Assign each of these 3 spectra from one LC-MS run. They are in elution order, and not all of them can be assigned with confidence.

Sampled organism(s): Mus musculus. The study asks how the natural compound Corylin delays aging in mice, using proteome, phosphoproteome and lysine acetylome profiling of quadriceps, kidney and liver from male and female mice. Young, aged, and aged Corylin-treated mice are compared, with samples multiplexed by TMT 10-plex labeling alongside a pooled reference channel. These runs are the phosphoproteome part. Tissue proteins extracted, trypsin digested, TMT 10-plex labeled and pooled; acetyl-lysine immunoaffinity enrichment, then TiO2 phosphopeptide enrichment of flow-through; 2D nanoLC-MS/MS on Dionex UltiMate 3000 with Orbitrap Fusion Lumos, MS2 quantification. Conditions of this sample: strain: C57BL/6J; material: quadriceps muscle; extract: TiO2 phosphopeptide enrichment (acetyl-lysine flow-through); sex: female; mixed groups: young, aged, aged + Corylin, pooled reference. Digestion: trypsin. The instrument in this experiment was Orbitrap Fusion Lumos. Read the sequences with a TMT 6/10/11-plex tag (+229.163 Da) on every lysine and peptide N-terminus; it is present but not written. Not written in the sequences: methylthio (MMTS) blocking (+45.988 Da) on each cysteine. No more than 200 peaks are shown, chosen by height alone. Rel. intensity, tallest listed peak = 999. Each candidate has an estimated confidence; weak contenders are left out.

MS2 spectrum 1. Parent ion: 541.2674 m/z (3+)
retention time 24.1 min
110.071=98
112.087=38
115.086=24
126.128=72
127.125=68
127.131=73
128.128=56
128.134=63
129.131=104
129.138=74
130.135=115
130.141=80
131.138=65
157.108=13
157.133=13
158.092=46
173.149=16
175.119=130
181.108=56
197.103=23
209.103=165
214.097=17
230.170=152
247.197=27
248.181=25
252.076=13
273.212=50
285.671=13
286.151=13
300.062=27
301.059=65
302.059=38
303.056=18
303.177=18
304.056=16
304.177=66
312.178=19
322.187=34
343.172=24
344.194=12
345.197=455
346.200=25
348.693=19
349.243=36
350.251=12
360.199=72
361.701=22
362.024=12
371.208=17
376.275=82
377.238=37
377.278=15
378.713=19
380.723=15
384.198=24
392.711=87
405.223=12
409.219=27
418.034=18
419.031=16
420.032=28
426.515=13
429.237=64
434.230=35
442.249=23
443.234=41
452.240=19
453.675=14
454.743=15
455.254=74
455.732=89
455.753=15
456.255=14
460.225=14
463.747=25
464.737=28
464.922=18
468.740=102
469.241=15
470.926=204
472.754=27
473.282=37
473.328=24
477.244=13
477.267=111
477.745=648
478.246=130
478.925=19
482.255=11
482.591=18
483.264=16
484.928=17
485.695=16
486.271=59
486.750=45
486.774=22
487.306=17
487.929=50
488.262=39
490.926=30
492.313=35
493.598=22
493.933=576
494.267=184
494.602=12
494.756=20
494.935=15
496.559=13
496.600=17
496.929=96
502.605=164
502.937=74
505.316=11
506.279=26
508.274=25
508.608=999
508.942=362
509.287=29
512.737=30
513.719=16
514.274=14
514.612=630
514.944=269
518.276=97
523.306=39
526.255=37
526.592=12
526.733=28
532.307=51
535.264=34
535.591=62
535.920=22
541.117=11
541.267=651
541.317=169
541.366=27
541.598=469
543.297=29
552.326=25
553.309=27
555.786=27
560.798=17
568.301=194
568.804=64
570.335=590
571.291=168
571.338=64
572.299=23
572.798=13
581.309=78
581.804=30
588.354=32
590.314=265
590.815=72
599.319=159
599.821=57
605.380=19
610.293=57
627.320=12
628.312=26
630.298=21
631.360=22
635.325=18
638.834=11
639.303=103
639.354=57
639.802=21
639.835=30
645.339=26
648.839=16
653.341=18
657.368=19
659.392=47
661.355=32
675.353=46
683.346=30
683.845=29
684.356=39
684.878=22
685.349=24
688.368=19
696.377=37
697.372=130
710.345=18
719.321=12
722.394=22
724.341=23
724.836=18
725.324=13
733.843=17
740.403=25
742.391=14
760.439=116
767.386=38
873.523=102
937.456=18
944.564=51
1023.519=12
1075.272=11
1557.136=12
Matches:
- DPEGRTS[+79.9663]PLGGAR	0.95
Calculated monoisotopic mass: 1620.7824 Da
Precursor neutral mass: 1620.780 Da
Matched peaks:
175.119 y1
303.177 y3
360.199 y4
473.282 y5
570.335 y6
285.671 y6++
526.255 y10++
639.303 y12++
345.197 b1
442.249 b2
571.291 b3
628.312 b4
392.711 b5++
443.234 b6++
526.733 b7++
724.341 b12++
157.108 y1-H2O
158.092 y1-NH3
286.151 y3-NH3
343.172 y4-NH3
553.309 y6-NH3
639.354 y7-H3PO4
719.321 y7-H2O
740.403 y8-H3PO4
477.267 y10-H3PO4++
590.314 y12-H3PO4++
630.298 y12-H2O++
767.386 b5-NH3
384.198 b5-NH3++
434.230 b6-H2O++
477.745 b7-H3PO4++
639.835 b11-H3PO4++
675.353 b12-H3PO4++
543.297 a3
508.608 precursor-H3PO4+++
535.264 precursor-H2O+++
535.591 precursor-NH3+++
541.267 precursor+++
112.087 R-NH3 immonium
230.170 intact tag
126.128 tag reporter
127.125 tag reporter
127.131 tag reporter
128.128 tag reporter
128.134 tag reporter
129.131 tag reporter
129.138 tag reporter
130.135 tag reporter
130.141 tag reporter
131.138 tag reporter
346.200 b1 isotope
478.246 b7-H3PO4++ isotope
508.942 precursor-H3PO4+++ isotope
541.598 precursor+++ isotope
571.338 y6 isotope
572.299 b3 isotope
590.815 y12-H3PO4++ isotope
639.802 y12++ isotope

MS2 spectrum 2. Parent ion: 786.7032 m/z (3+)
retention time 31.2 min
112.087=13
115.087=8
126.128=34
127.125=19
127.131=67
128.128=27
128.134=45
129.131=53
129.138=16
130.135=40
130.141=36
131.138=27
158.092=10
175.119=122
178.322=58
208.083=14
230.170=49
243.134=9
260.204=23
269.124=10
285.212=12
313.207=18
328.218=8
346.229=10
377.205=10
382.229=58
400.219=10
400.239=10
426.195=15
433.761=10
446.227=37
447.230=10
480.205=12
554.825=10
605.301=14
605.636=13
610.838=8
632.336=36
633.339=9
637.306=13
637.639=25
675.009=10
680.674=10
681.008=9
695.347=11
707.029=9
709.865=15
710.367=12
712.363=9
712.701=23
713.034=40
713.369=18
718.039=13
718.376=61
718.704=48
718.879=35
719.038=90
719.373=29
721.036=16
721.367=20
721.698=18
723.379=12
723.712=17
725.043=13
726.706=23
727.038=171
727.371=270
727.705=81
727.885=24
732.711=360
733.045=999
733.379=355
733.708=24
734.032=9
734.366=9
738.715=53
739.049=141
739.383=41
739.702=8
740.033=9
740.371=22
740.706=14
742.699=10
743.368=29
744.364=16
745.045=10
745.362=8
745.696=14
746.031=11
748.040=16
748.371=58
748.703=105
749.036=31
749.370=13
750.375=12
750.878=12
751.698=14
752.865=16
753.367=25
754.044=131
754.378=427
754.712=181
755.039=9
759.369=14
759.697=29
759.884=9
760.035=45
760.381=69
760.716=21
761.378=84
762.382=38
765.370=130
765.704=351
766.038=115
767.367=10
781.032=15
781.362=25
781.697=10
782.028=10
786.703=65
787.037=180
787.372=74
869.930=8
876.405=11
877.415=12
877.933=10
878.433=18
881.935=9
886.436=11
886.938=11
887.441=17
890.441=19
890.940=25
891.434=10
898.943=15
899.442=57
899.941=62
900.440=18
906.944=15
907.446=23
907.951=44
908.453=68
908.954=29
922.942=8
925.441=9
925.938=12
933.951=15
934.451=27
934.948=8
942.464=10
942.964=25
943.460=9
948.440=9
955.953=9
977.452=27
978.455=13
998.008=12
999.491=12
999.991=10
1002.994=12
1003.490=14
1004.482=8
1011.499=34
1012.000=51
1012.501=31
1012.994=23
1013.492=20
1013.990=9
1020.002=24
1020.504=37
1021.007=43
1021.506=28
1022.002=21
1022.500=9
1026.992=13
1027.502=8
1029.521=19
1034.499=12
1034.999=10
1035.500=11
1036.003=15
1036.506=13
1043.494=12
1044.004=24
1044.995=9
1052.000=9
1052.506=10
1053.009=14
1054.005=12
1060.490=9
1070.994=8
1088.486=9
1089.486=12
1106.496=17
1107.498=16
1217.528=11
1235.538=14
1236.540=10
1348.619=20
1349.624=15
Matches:
- M[+15.9949]S[+79.9663]PGRRLEETDESQLER	0.90
Calculated monoisotopic mass: 2357.0885 Da
Precursor neutral mass: 2357.088 Da
Matched peaks:
175.119 y1
632.336 y5
761.378 y6
876.405 y7
977.452 y8
1106.496 y9
1235.538 y10
1348.619 y11
752.865 y12++
907.951 y15++
605.636 y15+++
377.205 b1
158.092 y1-NH3
400.219 y3-NH3
743.368 y6-H2O
1088.486 y9-H2O
1217.528 y10-H2O
898.943 y15-H2O++
899.442 y15-NH3++
942.464 y16-H3PO4++
446.227 b2-H3PO4
480.205 b2-CH4SO
754.044 precursor-H3PO4+++
765.370 precursor-CH4SO+++
781.032 precursor-NH3+++
786.703 precursor+++
112.087 R-NH3 immonium
230.170 intact tag
126.128 tag reporter
127.125 tag reporter
127.131 tag reporter
128.128 tag reporter
128.134 tag reporter
129.131 tag reporter
129.138 tag reporter
130.135 tag reporter
130.141 tag reporter
131.138 tag reporter
447.230 b2-H3PO4 isotope
633.339 y5 isotope
744.364 y6-H2O isotope
745.362 y6-H2O 2nd isotope
753.367 y12++ isotope
762.382 y6 isotope
765.704 precursor-CH4SO+++ isotope
766.038 precursor-CH4SO+++ 2nd isotope
781.362 precursor-NH3+++ isotope
781.697 precursor-NH3+++ 2nd isotope
782.028 precursor-NH3+++ 3rd isotope
787.037 precursor+++ isotope
787.372 precursor+++ 2nd isotope
877.415 y7 isotope
899.941 y15-NH3++ isotope
900.440 y15-NH3++ 2nd isotope
908.453 y15++ isotope
908.954 y15++ 2nd isotope
978.455 y8 isotope
1089.486 y9-H2O isotope
1107.498 y9 isotope
1236.540 y10 isotope
1349.624 y11 isotope

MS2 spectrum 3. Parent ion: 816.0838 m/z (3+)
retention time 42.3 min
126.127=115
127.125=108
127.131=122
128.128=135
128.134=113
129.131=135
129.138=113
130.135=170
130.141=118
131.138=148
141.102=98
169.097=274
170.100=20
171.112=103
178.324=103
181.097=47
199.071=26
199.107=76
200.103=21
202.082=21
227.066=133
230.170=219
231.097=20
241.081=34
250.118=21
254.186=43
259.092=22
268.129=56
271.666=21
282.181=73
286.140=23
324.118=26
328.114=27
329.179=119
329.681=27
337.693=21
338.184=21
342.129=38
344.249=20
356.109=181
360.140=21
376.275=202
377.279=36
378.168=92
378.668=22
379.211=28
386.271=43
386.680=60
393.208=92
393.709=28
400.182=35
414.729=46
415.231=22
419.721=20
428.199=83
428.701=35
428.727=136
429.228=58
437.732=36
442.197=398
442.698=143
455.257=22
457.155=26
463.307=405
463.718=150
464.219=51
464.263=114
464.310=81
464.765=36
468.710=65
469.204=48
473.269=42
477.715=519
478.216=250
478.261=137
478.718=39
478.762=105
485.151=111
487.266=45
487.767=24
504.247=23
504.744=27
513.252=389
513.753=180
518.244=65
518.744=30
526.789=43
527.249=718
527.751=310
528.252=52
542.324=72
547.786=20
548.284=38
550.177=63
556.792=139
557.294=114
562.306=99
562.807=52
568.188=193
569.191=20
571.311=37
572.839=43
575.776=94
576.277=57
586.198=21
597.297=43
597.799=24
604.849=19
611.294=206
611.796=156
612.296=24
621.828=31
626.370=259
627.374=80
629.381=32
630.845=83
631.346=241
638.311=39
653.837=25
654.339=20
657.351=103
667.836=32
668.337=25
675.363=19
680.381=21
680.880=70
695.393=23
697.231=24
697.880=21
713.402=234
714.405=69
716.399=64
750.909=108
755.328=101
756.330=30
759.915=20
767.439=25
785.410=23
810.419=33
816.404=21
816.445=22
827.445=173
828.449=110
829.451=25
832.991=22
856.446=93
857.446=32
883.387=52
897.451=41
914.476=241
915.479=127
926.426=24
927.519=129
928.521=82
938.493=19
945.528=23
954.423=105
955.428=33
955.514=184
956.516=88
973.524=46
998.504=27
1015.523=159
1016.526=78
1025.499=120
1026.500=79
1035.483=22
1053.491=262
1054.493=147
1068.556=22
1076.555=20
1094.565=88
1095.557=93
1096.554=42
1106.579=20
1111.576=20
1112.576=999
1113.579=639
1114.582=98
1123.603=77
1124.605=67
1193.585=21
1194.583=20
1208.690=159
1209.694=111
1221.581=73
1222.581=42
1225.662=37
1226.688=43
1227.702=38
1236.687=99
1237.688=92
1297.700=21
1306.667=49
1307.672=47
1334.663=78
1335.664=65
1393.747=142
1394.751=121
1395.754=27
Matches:
- RS[+79.9663]SDQAVPAIPTSNSYSK	0.55
- RSS[+79.9663]DQAVPAIPTSNSYSK	0.45
Precursor neutral mass: 2445.230 Da
Matched peaks under the best match:
376.275 y1
463.307 y2
626.370 y3
713.402 y4
827.445 y5
914.476 y6
1015.523 y7
1112.576 y8
556.792 y8++
1225.662 y9
1393.747 y11
386.271 b1
755.328 b4
378.168 b4++
883.387 b5
442.197 b5++
954.423 b6
477.715 b6++
1053.491 b7
527.249 b7++
575.776 b8++
1221.581 b9
611.294 b9++
1334.663 b10
667.836 b10++
695.393 y4-H2O
897.451 y6-NH3
998.504 y7-NH3
1094.565 y8-H2O
1095.557 y8-NH3
547.786 y8-H2O++
548.284 y8-NH3++
938.493 y16-H2O++
542.324 b3-H3PO4
271.666 b3-H3PO4++
657.351 b4-H3PO4
329.179 b4-H3PO4++
785.410 b5-H3PO4
393.208 b5-H3PO4++
856.446 b6-H3PO4
428.727 b6-H3PO4++
468.710 b6-H2O++
469.204 b6-NH3++
955.514 b7-H3PO4
1035.483 b7-H2O
478.261 b7-H3PO4++
518.244 b7-H2O++
526.789 b8-H3PO4++
1123.603 b9-H3PO4
562.306 b9-H3PO4++
1236.687 b10-H3PO4
926.426 a6
1025.499 a7
1193.585 a9
1306.667 a10
141.102 PA-CO internal
169.097 PA internal
171.112 AV internal
181.097 PT-H2O internal
199.107 PT internal
200.103 QA internal
202.082 SN internal
268.129 PTS-H2O internal
282.181 PAI internal
286.140 PTS internal
400.182 PTSN internal
230.170 intact tag
126.127 tag reporter
127.125 tag reporter
127.131 tag reporter
128.128 tag reporter
128.134 tag reporter
129.131 tag reporter
129.138 tag reporter
130.135 tag reporter
130.141 tag reporter
131.138 tag reporter
170.100 PA internal isotope
329.681 b4-H3PO4++ isotope
377.279 y1 isotope
378.668 b4++ isotope
393.709 b5-H3PO4++ isotope
429.228 b6-H3PO4++ isotope
442.698 b5++ isotope
478.216 b6++ isotope
478.718 b6++ 2nd isotope
478.762 b7-H3PO4++ isotope
518.744 b7-H2O++ isotope
527.751 b7++ isotope
528.252 b7++ 2nd isotope
557.294 y8++ isotope
562.807 b9-H3PO4++ isotope
576.277 b8++ isotope
611.796 b9++ isotope
612.296 b9++ 2nd isotope
627.374 y3 isotope
668.337 b10++ isotope
714.405 y4 isotope
756.330 b4 isotope
828.449 y5 isotope
829.451 y5 2nd isotope
857.446 b6-H3PO4 isotope
915.479 y6 isotope
955.428 b6 isotope
956.516 b7-H3PO4 isotope
1016.526 y7 isotope
1026.500 a7 isotope
1054.493 b7 isotope
1096.554 y8-NH3 isotope
1113.579 y8 isotope
1114.582 y8 2nd isotope
1124.605 b9-H3PO4 isotope
1194.583 a9 isotope
1222.581 b9 isotope
1237.688 b10-H3PO4 isotope
1307.672 a10 isotope
1335.664 b10 isotope
1394.751 y11 isotope
1395.754 y11 2nd isotope